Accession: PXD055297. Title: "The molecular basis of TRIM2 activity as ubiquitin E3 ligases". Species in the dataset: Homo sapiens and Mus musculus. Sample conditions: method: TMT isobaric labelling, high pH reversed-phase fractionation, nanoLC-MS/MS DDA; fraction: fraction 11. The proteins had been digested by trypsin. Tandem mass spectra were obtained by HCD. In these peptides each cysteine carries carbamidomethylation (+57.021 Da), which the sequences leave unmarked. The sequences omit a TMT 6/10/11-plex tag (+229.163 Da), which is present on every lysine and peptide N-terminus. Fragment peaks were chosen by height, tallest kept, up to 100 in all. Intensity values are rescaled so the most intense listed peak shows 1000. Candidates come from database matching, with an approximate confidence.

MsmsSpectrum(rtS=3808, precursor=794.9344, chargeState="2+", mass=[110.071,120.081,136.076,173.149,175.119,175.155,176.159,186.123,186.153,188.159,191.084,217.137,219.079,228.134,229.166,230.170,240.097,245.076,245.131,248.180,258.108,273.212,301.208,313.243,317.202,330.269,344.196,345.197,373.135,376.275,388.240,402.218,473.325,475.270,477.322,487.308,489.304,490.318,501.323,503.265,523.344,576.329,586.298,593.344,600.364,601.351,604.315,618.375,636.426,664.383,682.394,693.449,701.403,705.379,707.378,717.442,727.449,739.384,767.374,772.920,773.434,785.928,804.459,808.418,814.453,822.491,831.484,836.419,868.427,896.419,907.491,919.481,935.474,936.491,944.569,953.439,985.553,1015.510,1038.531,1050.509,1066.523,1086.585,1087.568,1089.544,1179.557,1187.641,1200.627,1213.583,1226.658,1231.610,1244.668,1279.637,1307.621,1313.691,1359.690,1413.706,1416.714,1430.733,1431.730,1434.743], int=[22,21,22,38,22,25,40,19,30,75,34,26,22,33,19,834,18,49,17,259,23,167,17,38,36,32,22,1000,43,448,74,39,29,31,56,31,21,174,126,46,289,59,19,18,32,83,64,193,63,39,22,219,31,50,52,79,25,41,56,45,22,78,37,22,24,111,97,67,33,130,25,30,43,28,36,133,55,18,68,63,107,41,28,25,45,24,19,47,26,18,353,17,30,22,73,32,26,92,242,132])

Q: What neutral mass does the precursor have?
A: Taking the proton mass 1.00728 off the m/z and then multiplying by 2 gives 1587.854 Da.

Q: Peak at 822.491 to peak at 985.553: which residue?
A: The interval measures 163.062 and matches tyrosine (Y), residue mass 163.063.

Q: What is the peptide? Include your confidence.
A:
1. N[Deamidated]GTTYEGIFK (prob. 99%)

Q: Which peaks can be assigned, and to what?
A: 376.275 = y1 | 523.344 = y2 | 636.426 = y3 | 693.449 = y4 | 822.491 = y5 | 985.553 = y6 | 1187.641 = y8 | 1244.668 = y9 | 345.197 = b1 | 402.218 = b2 | 503.265 = b3 | 604.315 = b4 | 767.374 = b5 | 896.419 = b6 | 953.439 = b7 | 1066.523 = b8 | 1213.583 = b9 | 1226.658 = y9-H2O | 586.298 = b4-H2O | 317.202 = a1 | 475.270 = a3 | 739.384 = a5 | 868.427 = a6 | 1038.531 = a8 | 785.928 = prec-H2O²⁺ | 120.081 = F immonium | 136.076 = Y immonium | 230.170 = whole tag

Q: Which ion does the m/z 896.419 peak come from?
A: The annotation at m/z 896.419 is b6, which stands for the first 6 residues (NGTTYE), charge 1+.

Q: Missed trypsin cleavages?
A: The peptide contains none.

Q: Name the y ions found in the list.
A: y1, y2, y3, y4, y5, y6, y8 and y9.

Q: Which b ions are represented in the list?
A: b1, b2, b3, b4, b5, b6, b7, b8 and b9.